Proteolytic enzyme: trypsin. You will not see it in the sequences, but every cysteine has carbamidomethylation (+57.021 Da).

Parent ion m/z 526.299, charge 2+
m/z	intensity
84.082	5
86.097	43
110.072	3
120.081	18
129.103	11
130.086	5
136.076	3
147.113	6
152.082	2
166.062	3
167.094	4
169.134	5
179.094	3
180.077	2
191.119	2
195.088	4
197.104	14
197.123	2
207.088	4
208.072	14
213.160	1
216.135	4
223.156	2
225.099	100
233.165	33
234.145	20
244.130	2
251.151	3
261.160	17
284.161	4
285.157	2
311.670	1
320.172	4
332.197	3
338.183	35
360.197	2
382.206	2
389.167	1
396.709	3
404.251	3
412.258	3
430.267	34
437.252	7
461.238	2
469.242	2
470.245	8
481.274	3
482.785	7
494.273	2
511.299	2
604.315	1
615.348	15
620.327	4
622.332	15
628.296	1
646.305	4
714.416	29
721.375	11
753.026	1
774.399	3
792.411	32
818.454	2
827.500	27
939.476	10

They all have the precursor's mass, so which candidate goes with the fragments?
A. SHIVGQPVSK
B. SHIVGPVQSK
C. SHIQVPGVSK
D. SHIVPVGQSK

Best fit: A

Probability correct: 99%
Explained peaks: K-NH3 immonium (84.082); L/I immonium (86.097); H immonium (110.072); y1-H2O (129.103); y1-NH3 (130.086); y1 (147.113); a2 (197.104); b2-H2O (207.088); int IV (213.160); y2-H2O (216.135); int HI-CO (223.156); b2 (225.099); y2 (234.145); int HI (251.151); int PVS (284.161); int VGQ (285.157); b6 2+ (311.670); b3-H2O (320.172); b3 (338.183); b7 2+ (360.197); int VGQP (382.206); y4-H2O (412.258); y4 (430.267); b4 (437.252); y9 2+ (482.785); b5 (494.273); y6 (615.348); b6 (622.332); y7 (714.416); b8 (818.454); y8 (827.500)
Further peaks fit a co-eluting peptide: IFATTDKEK/2 at m/z 526.79, with b2 (261.160); b3 (332.197); y3 (404.251); y5 (620.327); y6 (721.375); y7 (792.411); y8 (939.476)